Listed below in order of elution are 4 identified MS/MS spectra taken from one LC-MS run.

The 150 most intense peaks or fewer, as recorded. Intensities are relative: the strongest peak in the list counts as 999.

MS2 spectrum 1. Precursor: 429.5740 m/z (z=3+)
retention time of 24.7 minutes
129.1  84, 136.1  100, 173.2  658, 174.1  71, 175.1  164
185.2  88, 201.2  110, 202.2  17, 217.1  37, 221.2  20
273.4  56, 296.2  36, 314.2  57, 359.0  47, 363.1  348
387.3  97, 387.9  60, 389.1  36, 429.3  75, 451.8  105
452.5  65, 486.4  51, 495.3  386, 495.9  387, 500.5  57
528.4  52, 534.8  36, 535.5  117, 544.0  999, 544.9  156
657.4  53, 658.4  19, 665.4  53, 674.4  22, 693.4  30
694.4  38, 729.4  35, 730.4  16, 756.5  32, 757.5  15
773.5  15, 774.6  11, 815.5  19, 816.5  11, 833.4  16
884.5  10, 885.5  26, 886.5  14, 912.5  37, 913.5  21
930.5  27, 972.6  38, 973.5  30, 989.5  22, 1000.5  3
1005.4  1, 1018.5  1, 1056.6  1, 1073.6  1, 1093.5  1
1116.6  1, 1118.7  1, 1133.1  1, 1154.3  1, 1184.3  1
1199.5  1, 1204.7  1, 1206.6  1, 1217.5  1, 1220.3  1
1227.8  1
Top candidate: SLPSEVETLRR, probability 0.99
Cleavages seen: 7 of 10
Peaks accounted for: y1 175.1 | y4++ 273.4 | y5 674.4 | y6++ 387.3 | y7++ 451.8 | y8 989.5 | y8++ 495.3 | y9++ 544.0 | y9+++ 363.1 | b2 201.2 | y2-NH3 314.2 | y4-NH3 528.4 | y5-NH3 657.4 | y6-NH3 756.5 | y7-NH3 885.5 | y8-NH3 972.6 | y9-H2O++ 534.8 | a2 173.2 | y5-NH3 13C 658.4 | y6-NH3 13C 757.5 | y7-NH3 13C 886.5 | y8-NH3 13C 973.5

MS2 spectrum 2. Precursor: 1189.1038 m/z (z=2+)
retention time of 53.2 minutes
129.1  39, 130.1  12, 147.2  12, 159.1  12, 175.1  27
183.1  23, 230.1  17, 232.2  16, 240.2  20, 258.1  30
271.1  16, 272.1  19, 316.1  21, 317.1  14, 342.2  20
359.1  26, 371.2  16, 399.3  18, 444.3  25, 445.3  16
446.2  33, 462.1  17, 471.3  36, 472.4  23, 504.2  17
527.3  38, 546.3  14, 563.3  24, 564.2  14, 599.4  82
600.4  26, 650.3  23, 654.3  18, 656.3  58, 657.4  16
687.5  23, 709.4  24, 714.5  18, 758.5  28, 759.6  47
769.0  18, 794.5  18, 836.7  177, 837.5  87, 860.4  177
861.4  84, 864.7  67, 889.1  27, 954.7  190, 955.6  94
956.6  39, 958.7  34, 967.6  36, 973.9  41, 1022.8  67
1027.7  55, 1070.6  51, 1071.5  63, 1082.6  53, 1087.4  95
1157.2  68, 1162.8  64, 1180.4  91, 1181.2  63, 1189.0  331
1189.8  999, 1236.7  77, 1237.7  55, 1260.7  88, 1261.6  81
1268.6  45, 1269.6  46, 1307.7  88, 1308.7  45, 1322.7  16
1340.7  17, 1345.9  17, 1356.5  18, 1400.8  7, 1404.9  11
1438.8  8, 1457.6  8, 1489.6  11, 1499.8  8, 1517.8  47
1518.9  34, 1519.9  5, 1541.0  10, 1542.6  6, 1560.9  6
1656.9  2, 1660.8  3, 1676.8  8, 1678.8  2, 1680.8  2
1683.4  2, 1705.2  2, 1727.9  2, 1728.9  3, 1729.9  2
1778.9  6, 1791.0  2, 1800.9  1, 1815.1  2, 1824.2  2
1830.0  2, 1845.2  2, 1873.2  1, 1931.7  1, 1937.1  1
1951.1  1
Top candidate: KAAAEKPEEQGPAPLPISTQEW, probability 0.99
Cleavages seen: 15 of 21
Peaks accounted for: y3 462.1 | y4 563.3 | y5 650.3 | y7 860.4 | y9 1070.6 | y16 1778.9 | b3 271.1 | b4 342.2 | b5 471.3 | b6 599.4 | b9 954.7 | b10 1082.6 | b12 1236.7 | b13 1307.7 | b13++ 654.3 | b14 1404.9 | b15 1517.8 | b15++ 759.6 | b17 1727.9 | b17++ 864.7 | b18 1815.1 | b19++ 958.7 | b20++ 1022.8 | b21++ 1087.4 | y2-H2O 316.1 | y3-H2O 444.3 | y4-NH3 546.3 | b2-NH3 183.1 | b15-H2O 1499.8 | precursor-H2O++ 1180.4 | Imm-W 159.1 | b6 13C 600.4 | y7 13C 861.4 | b12 13C 1237.7 | b13 13C 1308.7 | b15 13C 1518.9 | b17 13C 1728.9

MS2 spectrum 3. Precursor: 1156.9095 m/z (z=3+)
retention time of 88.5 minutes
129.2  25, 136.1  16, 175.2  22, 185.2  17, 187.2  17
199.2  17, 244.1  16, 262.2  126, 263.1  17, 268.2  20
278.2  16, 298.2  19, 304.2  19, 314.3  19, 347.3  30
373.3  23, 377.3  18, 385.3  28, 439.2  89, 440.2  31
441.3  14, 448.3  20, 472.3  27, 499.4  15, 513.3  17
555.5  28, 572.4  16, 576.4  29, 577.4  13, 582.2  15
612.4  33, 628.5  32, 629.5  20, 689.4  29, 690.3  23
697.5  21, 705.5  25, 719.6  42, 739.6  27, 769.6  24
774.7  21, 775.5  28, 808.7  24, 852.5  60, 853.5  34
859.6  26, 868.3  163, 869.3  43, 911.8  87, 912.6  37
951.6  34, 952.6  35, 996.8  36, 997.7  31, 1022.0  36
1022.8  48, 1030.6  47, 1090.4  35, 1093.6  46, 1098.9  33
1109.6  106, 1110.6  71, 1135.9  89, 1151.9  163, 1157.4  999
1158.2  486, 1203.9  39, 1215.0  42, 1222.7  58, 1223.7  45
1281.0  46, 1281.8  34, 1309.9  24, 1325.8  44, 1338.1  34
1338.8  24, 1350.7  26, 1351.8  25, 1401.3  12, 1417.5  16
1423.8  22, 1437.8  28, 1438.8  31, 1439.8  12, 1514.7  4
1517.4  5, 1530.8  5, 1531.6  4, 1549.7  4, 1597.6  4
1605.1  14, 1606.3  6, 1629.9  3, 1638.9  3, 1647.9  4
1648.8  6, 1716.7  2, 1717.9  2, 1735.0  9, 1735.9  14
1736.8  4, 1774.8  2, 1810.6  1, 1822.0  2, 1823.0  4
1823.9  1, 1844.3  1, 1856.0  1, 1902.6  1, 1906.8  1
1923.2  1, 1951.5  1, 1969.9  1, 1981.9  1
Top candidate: FNGSTEALDKLDADAVSPTVSQLSAVFEKADSR, probability 0.99
Cleavages seen: 16 of 32
Peaks accounted for: y1 175.2 | y3 377.3 | y4 448.3 | y5 576.4 | y6 705.5 | y7 852.5 | y8 951.6 | y10 1109.6 | y10++ 555.5 | y11 1222.7 | y12 1350.7 | y13 1437.8 | y13++ 719.6 | y17 1822.0 | y17++ 911.8 | y19++ 996.8 | y23++ 1203.9 | y27++ 1417.5 | y29+++ 1022.0 | b14++ 739.6 | b7-H2O 689.4 | b15-H2O 1530.8 | b32-H2O++ 1638.9 | y2 or b2 262.2 | y16++ or b17++ 868.3 | y5 13C 577.4 | y7 13C 853.5 | y10 13C 1110.6 | y11 13C 1223.7 | y12 13C 1351.8 | b15-H2O 13C 1531.6

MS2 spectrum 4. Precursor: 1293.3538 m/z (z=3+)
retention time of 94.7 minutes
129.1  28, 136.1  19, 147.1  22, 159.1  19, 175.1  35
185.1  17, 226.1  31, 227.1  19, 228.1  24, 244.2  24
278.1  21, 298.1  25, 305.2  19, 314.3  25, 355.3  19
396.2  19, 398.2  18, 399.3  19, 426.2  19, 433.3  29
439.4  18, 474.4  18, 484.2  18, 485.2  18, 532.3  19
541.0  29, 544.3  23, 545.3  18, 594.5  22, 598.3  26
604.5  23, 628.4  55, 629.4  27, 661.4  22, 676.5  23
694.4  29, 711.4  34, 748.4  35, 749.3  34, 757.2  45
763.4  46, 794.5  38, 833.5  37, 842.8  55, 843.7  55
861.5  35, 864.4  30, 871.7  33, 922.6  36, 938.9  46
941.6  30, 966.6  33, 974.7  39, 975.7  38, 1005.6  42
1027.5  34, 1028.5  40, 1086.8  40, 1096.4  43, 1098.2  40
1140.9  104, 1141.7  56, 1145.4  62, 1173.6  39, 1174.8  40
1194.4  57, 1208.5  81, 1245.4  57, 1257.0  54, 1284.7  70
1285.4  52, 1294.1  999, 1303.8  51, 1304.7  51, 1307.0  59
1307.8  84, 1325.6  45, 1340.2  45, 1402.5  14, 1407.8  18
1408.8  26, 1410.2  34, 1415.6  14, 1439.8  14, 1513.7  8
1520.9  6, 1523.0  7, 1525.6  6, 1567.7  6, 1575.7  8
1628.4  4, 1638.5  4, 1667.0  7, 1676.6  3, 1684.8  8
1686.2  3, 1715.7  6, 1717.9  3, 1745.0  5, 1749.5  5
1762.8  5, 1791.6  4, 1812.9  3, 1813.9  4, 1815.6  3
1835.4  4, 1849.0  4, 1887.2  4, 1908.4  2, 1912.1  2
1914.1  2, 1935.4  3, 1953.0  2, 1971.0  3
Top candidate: VQSETIATAGSEVPKAPAASAVAGPTVDVAQLLSEVQASK, probability 0.90
Cleavages seen: 19 of 39
Peaks accounted for: y1 147.1 | y3 305.2 | y4 433.3 | y5 532.3 | y6 661.4 | y7 748.4 | y8 861.5 | y9 974.7 | y11 1173.6 | y13++ 694.4 | y15++ 794.5 | y16 1684.8 | y17++ 871.7 | y18 1812.9 | y19 1912.1 | y33++ 1575.7 | y36++ 1717.9 | b2 228.1 | b12 1174.8 | y1-H2O 129.1 | b3-NH3 298.1 | b4-H2O 426.2 | b7-H2O 711.4 | b11-H2O 1027.5 | b38-H2O++ 1813.9

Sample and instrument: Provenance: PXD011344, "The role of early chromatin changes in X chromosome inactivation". Organism of origin: Mus musculus. Experimental condition: strain: TX1072 female embryonic stem cell line or derived clone; material: embryonic stem cell nuclear extract; extract: anti-FLAG immunoprecipitation, on-bead digest. The digest was prepared with trypsin. Instrument: Orbitrap Fusion (fragmentation by HCD). Fragment tolerance: 0.5 m/z.